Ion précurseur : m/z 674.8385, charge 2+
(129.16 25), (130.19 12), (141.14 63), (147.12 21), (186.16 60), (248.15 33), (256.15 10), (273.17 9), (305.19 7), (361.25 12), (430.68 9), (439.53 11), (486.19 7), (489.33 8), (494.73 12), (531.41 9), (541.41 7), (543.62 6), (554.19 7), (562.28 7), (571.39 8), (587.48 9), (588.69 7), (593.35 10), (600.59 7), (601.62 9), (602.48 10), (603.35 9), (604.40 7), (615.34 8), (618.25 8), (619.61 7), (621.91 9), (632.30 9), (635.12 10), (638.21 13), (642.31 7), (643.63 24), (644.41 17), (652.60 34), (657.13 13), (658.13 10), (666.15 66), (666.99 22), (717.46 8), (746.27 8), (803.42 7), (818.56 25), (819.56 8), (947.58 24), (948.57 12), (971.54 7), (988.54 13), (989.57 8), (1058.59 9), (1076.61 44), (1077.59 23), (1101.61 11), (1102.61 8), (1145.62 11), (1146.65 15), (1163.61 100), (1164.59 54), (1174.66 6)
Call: [Carbamidomethyl]-KSEETNNQLTK (confidence 0.85); else K[Carbamidomethyl]SEETNNQLTK (confidence 0.05)
Positional isomers that this scan does not fully resolve.
Formula: C54H93N17O23 | Calculated mass: 1347.6630 Da | Mass error: -0.4 ppm | Share of listed intensity explained: 62% | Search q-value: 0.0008 | Measured neutral mass: 1347.662 Da
Peak labels, taking the likeliest candidate:
m/z 129.16: y1-H2O
m/z 147.12: y1
m/z 186.16: b1
m/z 248.15: y2
m/z 256.15: b2-NH3
m/z 273.17: b2
m/z 361.25: y3
m/z 489.33: y4
m/z 531.41: b4
m/z 615.34: b5-NH3
m/z 632.30: b5
m/z 666.15: prec-H2O 2+
m/z 717.46: y6
m/z 746.27: b6
m/z 818.56: y7
m/z 819.56: y7 isotope
m/z 947.58: y8
m/z 948.57: y8 isotope
m/z 971.54: b8-NH3
m/z 988.54: b8
m/z 989.57: b8 isotope
m/z 1058.59: y9-H2O
m/z 1076.61: y9
m/z 1077.59: y9 isotope
m/z 1101.61: b9
m/z 1102.61: b9 isotope
m/z 1145.62: y10-H2O
m/z 1146.65: y10-NH3
m/z 1163.61: y10
m/z 1164.59: y10 isotope
m/z 1174.66: a10

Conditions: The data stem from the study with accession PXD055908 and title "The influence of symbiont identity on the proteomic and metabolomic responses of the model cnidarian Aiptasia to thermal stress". Material from Exaiptasia diaphana was analysed. Sample conditions: material: host tissue fraction (symbionts removed). The digestion used trypsin. Mass spectrometer: Orbitrap Fusion Lumos. Fragmentation method: HCD. Fragment m/z values are accurate only to about 0.5.